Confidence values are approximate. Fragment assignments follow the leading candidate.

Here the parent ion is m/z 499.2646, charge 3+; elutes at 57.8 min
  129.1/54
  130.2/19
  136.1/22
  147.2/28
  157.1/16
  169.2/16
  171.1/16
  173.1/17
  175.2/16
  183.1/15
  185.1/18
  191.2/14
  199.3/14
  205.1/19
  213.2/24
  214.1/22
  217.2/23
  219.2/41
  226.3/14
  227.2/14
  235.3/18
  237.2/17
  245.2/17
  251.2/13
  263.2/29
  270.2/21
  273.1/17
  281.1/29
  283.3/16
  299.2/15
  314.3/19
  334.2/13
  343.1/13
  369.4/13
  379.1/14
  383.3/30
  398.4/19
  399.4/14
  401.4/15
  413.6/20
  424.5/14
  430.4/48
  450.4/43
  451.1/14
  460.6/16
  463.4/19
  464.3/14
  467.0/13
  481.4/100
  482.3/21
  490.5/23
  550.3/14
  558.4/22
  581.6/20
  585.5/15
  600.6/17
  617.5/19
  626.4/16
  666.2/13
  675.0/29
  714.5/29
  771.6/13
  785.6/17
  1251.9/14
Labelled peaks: 147.2: y1 +K, 430.4: y4 +PVS, 558.4: y5 +K, 714.5: y7 +GV, 1251.9: y12, 626.4: y12²⁺, 675.0: y13²⁺ +P, 450.4: y13³⁺, 245.2: b2 +FP, 129.1: y1-H2O, 227.2: b2-H2O, 217.2: a2 or y2-NH3, 617.5: y12-H2O²⁺ or b6-H2O
Candidate: FPDTSSFGVKPVSK
How sure: 90%
Molecular formula: C69H106N16O21
Theoretical neutral mass: 1494.7718 Da
Error: +0.1 ppm
Bonds covered: 6 of 13
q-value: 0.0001
Protein match: Isocitrate dehydrogenase [NADP] (DR_1540, Q9RU54)
Residues: 204-217
Taxon: Deinococcus radiodurans
Stretches of unproven order: D3-F7, G8-V9, P11-S13

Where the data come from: Peptides were produced with trypsin as the protease. The fragments were produced by HCD. Fragments were measured at unit resolution, so match them within 0.5 m/z.